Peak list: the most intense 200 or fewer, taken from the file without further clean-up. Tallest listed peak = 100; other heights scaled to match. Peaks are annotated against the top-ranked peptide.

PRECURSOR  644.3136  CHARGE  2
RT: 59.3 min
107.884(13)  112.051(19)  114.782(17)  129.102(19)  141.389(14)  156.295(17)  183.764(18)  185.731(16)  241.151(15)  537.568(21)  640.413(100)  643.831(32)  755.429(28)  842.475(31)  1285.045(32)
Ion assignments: 640.413 [y6], 755.429 [y7], 842.475 [y8]
Peptide candidates:
#1 SDNESDPVVIGR, 90%
Modified residues: none | Molecular formula: C52H86N16O22 | Precursor error: +1.9 ppm | Backbone bonds with an ion: 3 of 11 | Precursor neutral mass: 1286.613 Da | Order taken from the database: S1-E4, P7-R12

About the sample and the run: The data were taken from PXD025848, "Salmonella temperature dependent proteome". The sample was obtained from Salmonella enterica subsp. enterica serovar Typhimurium str. 14028S. The study examines how Salmonella Typhimurium adapts its proteome to growth outside the host, combining nutrient-rich (LB) or minimal (PCN) medium with growth temperatures from 8 °C to 37 °C. Whole-cell lysates of wild-type cultures at late-log phase were analysed by label-free quantification, with three biological replicates per condition. Each lower temperature was compared with 37 °C in the same medium. Experimental condition: strain: 14028s (NCTC 12023); genotype: wild type; material: whole cell lysate; treatment: growth temperature 20 °C; medium: LB medium. The protease used was trypsin. The instrument used was Q Exactive.